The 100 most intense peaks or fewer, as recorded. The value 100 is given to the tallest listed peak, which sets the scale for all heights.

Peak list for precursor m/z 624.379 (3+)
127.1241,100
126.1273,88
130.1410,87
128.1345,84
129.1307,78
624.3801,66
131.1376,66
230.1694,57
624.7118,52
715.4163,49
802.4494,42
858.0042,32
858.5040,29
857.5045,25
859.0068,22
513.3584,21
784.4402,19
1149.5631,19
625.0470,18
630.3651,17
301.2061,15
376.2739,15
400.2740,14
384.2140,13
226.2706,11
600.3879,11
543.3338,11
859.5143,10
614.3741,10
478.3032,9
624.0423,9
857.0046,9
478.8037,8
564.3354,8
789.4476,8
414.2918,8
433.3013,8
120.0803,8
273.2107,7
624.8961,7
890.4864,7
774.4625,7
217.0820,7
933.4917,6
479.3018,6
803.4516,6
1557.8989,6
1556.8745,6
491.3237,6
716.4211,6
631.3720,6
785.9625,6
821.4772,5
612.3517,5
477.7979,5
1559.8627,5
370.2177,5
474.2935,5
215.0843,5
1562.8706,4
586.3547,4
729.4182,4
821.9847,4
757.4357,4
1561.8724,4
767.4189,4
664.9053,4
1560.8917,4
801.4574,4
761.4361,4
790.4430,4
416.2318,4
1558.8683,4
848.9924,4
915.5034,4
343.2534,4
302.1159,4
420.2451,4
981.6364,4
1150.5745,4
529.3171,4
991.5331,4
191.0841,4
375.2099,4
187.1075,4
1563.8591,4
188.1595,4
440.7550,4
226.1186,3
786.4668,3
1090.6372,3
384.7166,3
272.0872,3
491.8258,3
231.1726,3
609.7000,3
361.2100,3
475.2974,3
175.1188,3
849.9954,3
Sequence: (tmt)-ALEAFETFK(tmt)K(tmt), probability 99%
Chemical formula: C80[13C]12H146N15[15N]3O22; Monoisotopic mass: 1870.1173 Da; Explained intensity: 57%; Bond coverage: 8 of 9; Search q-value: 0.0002; Species: Homo sapiens; Precursor neutral mass: 1870.115 Da; Residues the ladder does not order: F8-K9
Annotation: imm F (120.08), reporter (126.13), reporter (127.12), reporter (128.13), reporter (129.13), reporter (130.14), reporter (131.14), cleaved tag (230.17), cleaved tag isotope (231.17), a1 (273.21), b1 (301.21), y1 (376.27), b2 (414.29), y4 2+ (491.32), y4 2+ isotope (491.83), b3 (543.33), b4 (614.37), parent 3+ (624.38), parent 3+ isotope (624.71), parent 3+ 2nd isotope (625.05), y7 2+ (664.91), y8 2+ (729.42), b5 (761.44), y9 2+ (785.96), y9 2+ isotope (786.47), b6 (890.49), y4 (981.64), b7 (991.53)

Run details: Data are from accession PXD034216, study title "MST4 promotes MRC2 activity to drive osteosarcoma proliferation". Species: Homo sapiens. Sample conditions: strain: SaOS-2; material: osteosarcoma cells; tmt mix: MST4 overexpression and empty vector control, three replicates each. The protein sample was treated with trypsin for digestion. Acquisition: HCD on Orbitrap Fusion.